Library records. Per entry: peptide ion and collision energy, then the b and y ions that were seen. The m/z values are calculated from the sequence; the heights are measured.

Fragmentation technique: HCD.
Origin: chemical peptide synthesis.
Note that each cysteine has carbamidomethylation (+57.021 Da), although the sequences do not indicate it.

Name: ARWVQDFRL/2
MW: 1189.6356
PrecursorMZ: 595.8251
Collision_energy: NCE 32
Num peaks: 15
132.102 1 y1
228.146 6 b2
288.203 1 y2
414.225 2 b3
435.271 84 y3
513.293 4 b4
530.278 8 b8++
550.298 3 y4
560.307 1 y8++
641.352 5 b5
678.357 8 y5
756.379 100 b6
777.425 6 y6
903.447 3 b7
963.505 13 y7

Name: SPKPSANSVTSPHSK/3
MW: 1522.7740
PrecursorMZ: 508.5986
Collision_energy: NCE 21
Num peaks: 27
185.092 2 b2
234.145 4 y2
278.148 2 y5++
313.187 3 b3
328.672 11 y6++
341.680 9 b7++
371.204 4 y3
378.206 7 y7++
385.196 28 b8++
421.722 8 y8++
434.730 12 b9++
468.257 12 y4
478.743 4 y9++
485.254 13 b10++
528.770 2 b11++
555.289 17 y5
568.309 6 b6
606.304 6 y12++
645.826 6 b13++
656.336 100 y6
670.352 3 y13++
682.352 8 b7
689.341 2 b14++
755.405 9 y7
769.384 26 b8
842.437 5 y8
868.452 5 b9

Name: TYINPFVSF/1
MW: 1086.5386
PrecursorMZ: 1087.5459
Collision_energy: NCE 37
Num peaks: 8
166.086 6 y1
253.118 22 y2
265.118 100 b2
352.187 4 y3
378.202 16 b3
492.245 9 b4
589.298 5 b5
596.308 6 y5